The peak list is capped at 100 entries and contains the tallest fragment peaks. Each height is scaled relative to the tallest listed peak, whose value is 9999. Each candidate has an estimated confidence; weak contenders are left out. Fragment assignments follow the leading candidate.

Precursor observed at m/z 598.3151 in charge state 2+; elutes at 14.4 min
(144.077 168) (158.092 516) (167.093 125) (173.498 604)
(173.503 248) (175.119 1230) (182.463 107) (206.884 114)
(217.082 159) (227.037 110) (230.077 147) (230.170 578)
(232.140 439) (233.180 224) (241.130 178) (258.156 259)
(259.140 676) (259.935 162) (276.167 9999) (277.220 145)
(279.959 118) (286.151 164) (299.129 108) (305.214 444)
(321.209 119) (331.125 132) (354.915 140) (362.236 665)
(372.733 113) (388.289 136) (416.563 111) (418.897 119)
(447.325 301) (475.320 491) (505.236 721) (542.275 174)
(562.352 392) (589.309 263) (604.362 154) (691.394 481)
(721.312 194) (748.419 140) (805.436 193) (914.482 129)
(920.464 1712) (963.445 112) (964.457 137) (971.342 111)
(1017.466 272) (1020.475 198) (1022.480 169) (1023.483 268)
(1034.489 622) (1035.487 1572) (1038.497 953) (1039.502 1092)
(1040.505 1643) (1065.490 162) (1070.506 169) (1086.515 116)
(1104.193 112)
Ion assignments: y1 +R at 175.119, y2 +T at 276.167, y5 +GGD at 505.236, y7 +SE at 721.312, b1 +(+304.21)-G at 362.236, b2 +I at 475.320, b3 +S at 562.352, b4 +E at 691.394, b5 +G at 748.419, b6 +G at 805.436, b7 +D at 920.464, y1-NH3 at 158.092, y2-H2O at 258.156, y2-NH3 at 259.140, a2 at 447.325, parent-H2O++ at 589.309, internal SE at 217.082, internal GGD at 230.077, internal SEGG at 331.125, whole tag at 305.214
Proposed peptide: (+304.21)-GISEGGDTR, firm, 99%
Molecular formula: C42[13C]7H83N13[15N]2O19
Monoisotopic mass: 1194.6165 Da
Precursor mass error: -0.7 ppm
Bond coverage: 8 of 8
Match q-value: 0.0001
Protein's organism: Rattus norvegicus

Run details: Sample source (organism): Rattus norvegicus. Sample details: material: whole brain. Digestion: trypsin. Fragmentation: HCD; instrument: Orbitrap Fusion.